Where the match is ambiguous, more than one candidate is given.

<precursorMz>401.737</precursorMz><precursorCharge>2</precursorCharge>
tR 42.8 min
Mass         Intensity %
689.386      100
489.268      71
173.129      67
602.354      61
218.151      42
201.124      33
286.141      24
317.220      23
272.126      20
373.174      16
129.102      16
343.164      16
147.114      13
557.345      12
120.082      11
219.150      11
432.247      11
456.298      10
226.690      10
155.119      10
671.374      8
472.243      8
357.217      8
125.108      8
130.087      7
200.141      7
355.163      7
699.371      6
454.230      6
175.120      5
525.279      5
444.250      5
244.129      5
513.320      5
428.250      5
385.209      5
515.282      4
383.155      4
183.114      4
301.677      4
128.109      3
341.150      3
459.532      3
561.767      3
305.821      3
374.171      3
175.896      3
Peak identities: 147.114 (y1) | 218.151 (y2) | 317.220 (y3) | 432.247 (y4) | 489.268 (y5) | 602.354 (y6) | 301.677 (y6++) | 689.386 (y7) | 201.124 (b2) | 129.102 (y1-H2O) | 130.087 (y1-NH3) | 200.141 (y2-H2O) | 472.243 (y5-NH3) | 671.374 (y7-H2O) | 183.114 (b2-H2O) | 173.129 (a2) | 272.126 (internal GDV) | 286.141 (internal IGD) | 343.164 (internal GDVA) | 373.174 (internal SIGD) | 385.209 (internal IGDV)
Best match: ISIGDVAK (low) or LSIGDVAK (low)
The sequence fits with Ile and with Leu.
Precursor neutral mass: 801.459 Da

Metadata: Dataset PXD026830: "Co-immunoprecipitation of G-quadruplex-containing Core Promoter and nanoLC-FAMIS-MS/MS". Organism: Homo sapiens. The sample: strain: HEK293T; material: nuclear extract; extract: pull-down with biotinylated G4-containing core promoter DNA; treatment: vehicle (DMSO). Enzyme: trypsin. Instrument: Orbitrap Exploris 480 (fragmentation by HCD).